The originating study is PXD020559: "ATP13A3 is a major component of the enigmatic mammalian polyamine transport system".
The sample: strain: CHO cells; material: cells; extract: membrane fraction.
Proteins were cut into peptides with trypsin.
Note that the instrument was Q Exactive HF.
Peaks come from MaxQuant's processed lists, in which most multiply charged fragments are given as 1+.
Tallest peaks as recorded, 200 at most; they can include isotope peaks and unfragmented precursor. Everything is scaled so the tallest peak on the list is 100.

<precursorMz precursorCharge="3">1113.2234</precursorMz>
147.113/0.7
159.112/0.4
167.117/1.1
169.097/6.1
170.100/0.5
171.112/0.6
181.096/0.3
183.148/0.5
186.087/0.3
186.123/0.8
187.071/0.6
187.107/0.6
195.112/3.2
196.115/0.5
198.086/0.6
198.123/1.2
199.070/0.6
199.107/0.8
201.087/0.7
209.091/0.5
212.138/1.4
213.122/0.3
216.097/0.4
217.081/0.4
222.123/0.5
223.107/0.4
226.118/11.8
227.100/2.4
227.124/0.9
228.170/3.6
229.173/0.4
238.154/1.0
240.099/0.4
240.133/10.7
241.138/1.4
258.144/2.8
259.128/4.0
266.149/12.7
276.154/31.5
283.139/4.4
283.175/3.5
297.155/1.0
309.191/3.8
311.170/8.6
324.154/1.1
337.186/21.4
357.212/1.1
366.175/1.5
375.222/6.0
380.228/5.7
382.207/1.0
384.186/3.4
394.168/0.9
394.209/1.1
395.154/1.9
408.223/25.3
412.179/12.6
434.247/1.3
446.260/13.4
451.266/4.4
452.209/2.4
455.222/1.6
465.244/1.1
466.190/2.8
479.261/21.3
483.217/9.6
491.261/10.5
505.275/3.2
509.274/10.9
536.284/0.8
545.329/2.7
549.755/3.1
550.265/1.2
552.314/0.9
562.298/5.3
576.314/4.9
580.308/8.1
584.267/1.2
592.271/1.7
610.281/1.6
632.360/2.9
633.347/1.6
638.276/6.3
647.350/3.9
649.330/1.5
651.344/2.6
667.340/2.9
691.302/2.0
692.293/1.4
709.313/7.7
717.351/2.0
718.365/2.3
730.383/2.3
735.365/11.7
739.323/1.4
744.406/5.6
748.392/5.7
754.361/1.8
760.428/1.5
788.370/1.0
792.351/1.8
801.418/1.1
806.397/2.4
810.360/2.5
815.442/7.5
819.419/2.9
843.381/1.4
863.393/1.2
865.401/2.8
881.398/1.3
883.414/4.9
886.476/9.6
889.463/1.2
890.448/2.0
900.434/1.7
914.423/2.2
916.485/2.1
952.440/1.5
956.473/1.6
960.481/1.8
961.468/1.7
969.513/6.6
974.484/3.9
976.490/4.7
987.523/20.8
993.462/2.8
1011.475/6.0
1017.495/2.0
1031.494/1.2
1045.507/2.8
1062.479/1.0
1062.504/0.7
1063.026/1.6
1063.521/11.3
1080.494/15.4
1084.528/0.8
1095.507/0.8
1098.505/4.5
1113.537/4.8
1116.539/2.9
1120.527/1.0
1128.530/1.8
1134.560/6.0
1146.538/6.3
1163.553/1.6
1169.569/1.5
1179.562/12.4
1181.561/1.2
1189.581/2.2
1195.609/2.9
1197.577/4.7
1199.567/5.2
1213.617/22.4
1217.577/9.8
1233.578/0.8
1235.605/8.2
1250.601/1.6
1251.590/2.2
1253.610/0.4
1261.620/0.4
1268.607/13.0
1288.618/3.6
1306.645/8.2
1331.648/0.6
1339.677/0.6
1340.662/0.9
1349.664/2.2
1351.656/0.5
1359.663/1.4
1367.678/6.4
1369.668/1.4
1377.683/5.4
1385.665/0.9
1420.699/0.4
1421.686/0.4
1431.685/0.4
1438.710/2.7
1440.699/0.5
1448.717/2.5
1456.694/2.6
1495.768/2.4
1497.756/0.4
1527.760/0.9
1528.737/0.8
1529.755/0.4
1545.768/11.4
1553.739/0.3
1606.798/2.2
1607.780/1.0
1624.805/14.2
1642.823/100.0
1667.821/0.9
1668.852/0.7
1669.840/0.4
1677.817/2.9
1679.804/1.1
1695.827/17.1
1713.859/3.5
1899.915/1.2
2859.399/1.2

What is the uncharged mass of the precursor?
3336.648 Da, obtained as 3 × (m/z − 1.00728).

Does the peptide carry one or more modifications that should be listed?
Negative.

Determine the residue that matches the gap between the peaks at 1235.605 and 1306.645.
The two peaks differ by 71.040; this matches alanine (A), residue mass 71.037.

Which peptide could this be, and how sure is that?
APAPAAPPAAATPEPQGEAPPAAATASSEQSVAVKE
Reliability: 99%

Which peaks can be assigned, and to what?
ion	m/z
y2	276.154
y3	375.222
y4	446.260
y5	545.329
y6	632.360
y8	889.463
y9	976.490
y10	1063.521
y11	1134.560
y12	1235.605
y13	1306.645
y14	1377.683
y15	1448.717
y16	1545.768
y17	1642.823
y18	1713.859
y20	1899.915
y22²⁺	1063.026
y30	2859.399
b2	169.097
b3	240.133
b4	337.186
b5	408.223
b6	479.261
b7	576.314
b9	744.406
b10	815.442
b11	886.476
b12	987.523
b14	1213.617
b18	1624.805
b19	1695.827
y2-H2O	258.144
y2-NH3	259.128
y3-H2O	357.212
y10-H2O	1045.507
y14-H2O	1359.663
y15-NH3	1431.685
y16-H2O	1527.760
y16-NH3	1528.737
b3-H2O	222.123
b12-H2O	969.513
b14-H2O	1195.609
b19-H2O	1677.817
a3	212.138
a4	309.191
a5	380.228
a6	451.266
internal SV-CO	159.112
internal PP-CO	167.117
internal VA	171.112
internal TP-H2O	181.096
internal QG	186.087
internal GE	187.071
internal SV	187.107
internal PP	195.112
internal QS-H2O	198.086
internal PQ-CO	198.123
internal SE-H2O	199.070
internal TP	199.107
internal EA	201.087
internal PE-H2O	209.091
internal QS	216.097
internal SE	217.081
internal PQ	226.118
internal PE	227.100
internal VK	228.170
internal PAP	266.149
internal PQG	283.139
internal APAA	311.170
internal PEP	324.154
internal EPQG	412.179
internal PQGEA	483.217
internal PAPAAP	505.275
internal PPAAAT	509.274
internal PEPQGE	638.276
b2 iso1	170.100
internal PP iso1	196.115
internal PQ iso1	227.124
internal VK iso1	229.173
b3 iso1	241.138

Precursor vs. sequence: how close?
m/z calculated: 1113.2231. Resulting error: +0.3 ppm.